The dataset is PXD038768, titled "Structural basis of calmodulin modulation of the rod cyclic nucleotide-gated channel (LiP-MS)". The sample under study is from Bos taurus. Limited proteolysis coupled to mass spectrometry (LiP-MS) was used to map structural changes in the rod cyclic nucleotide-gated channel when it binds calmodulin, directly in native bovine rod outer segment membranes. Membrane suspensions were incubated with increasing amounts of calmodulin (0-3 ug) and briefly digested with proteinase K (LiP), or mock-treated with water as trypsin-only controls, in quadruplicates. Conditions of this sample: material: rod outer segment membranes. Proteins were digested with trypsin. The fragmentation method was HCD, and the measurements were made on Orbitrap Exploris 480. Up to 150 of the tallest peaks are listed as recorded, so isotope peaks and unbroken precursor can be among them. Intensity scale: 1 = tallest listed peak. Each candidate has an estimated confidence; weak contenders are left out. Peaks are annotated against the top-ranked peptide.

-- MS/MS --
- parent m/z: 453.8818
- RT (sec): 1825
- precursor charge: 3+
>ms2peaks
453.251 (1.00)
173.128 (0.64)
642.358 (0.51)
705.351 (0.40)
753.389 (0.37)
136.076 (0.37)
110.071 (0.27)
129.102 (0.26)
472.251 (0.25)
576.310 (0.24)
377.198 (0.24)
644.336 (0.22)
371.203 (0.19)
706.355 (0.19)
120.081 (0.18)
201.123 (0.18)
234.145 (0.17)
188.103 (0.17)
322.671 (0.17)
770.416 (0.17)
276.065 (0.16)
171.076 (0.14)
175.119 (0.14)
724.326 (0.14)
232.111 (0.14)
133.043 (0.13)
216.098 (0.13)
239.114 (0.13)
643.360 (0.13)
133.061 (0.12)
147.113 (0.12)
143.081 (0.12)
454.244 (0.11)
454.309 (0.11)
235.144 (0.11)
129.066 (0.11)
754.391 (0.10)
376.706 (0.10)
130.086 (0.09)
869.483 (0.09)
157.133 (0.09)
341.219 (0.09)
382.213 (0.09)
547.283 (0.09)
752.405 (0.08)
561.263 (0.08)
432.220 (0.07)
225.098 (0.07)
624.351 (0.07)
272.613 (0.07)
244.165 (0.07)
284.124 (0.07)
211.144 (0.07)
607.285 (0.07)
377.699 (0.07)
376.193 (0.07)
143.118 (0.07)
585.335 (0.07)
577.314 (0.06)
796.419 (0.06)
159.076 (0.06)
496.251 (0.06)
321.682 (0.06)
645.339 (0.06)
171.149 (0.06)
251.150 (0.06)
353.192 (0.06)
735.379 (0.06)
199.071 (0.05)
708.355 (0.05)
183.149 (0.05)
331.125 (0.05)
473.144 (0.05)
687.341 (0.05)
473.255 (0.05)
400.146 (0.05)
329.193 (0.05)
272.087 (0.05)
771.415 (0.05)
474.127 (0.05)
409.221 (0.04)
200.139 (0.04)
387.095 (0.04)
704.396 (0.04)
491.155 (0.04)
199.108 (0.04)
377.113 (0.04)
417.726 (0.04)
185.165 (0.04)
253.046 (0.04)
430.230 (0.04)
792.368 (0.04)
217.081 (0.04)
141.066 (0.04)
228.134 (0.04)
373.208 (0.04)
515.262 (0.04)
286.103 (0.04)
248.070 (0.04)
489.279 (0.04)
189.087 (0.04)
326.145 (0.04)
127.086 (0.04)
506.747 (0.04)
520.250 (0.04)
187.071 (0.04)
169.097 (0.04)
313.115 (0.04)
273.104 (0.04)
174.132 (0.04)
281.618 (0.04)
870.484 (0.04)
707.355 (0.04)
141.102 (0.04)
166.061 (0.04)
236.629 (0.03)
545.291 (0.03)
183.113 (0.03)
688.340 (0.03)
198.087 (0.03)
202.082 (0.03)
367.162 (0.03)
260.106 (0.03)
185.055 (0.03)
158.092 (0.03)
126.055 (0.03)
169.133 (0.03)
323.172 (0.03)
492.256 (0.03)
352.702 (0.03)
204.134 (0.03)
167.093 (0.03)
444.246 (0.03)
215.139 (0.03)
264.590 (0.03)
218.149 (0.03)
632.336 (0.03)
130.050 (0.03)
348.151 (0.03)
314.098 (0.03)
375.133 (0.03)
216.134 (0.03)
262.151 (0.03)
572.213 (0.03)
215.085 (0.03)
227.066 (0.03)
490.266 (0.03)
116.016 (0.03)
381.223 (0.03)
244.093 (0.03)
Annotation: [(110.071, "Imm-H"), (129.102, "y1-H2O"), (130.086, "y1-NH3"), (133.043, "Imm-C(cam)"), (147.113, "y1"), (188.103, "a2"), (198.087, "b2-H2O"), (199.071, "b2-NH3"), (216.098, "b2"), (216.134, "y2-H2O"), (234.145, "y2"), (236.629, "y4^2"), (313.115, "b3-H2O"), (314.098, "b3-NH3"), (321.682, "y6^2"), (326.145, "int(THS)"), (331.125, "b3"), (353.192, "y3-H2O"), (371.203, "y3"), (375.133, "int(DC(+57.02)V)"), (376.706, "y7-H2O^2"), (377.113, "int(TDC(+57.02))"), (377.198, "y7-NH3^2"), (377.699, "y7-NH3^2 iso1"), (409.221, "int(GLTH)"), (454.244, "y4-H2O"), (472.251, "y4"), (473.144, "b4-H2O"), (473.255, "y4 iso1"), (474.127, "b4-NH3"), (491.155, "b4"), (506.747, "y9-NH3^2"), (515.262, "y9^2"), (572.213, "b5-H2O"), (585.335, "y5"), (624.351, "y6-H2O"), (642.358, "y6"), (643.360, "y6 iso1"), (752.405, "y7-H2O"), (753.389, "y7-NH3"), (754.391, "y7-NH3 iso1"), (770.416, "y7"), (771.415, "y7 iso1"), (869.483, "y8"), (870.484, "y8 iso1")]
Ranking: {"NTDC(+57.02)VQGLTHSK": "99%"}
Mods: carbamidomethylation on C4
Precursor error: -0.9 ppm
Explained intensity: 35%
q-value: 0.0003
Organism: Bos taurus
Termini: one end was not made by the enzyme
Order taken from the database: N1-T2